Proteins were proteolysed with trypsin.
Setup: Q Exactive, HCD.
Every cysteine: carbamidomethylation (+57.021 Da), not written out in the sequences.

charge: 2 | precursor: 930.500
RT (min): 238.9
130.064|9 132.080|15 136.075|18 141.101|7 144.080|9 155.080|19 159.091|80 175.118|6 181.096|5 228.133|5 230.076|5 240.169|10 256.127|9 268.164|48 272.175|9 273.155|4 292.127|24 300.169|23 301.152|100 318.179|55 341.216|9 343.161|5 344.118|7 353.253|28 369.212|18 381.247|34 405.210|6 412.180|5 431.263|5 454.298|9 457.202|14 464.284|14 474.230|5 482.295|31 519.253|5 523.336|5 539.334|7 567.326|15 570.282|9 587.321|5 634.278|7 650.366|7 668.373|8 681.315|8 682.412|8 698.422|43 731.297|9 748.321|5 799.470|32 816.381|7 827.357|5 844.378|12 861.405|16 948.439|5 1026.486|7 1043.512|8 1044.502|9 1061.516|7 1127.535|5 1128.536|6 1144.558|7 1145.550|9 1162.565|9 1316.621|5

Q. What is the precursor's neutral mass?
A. Multiplying (m/z − 1.00728) by 2 gives a neutral mass of 1858.985 Da.

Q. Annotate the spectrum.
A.
mz,ion
318.18,y2
431.26,y3
698.42,y6
799.47,y7
292.13,b2
405.21,b3
519.25,b4
634.28,b5
748.32,b6
861.41,b7
948.44,b8
1061.52,b9
1162.57,b10
300.17,y2-H2O
731.30,b6-NH3
844.38,b7-NH3
1043.51,b9-H2O
1044.50,b9-NH3
1144.56,b10-H2O
1145.55,b10-NH3
256.13,internal TPG
268.16,internal PGL
343.16,internal LND
344.12,internal NDN
369.21,internal ITPG
381.25,internal PGLI
457.20,internal LNDN
567.33,internal PGLIW
136.08,immonium Y
159.09,immonium W

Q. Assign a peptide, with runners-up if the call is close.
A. YQLNDNISITPGLIWL, 99%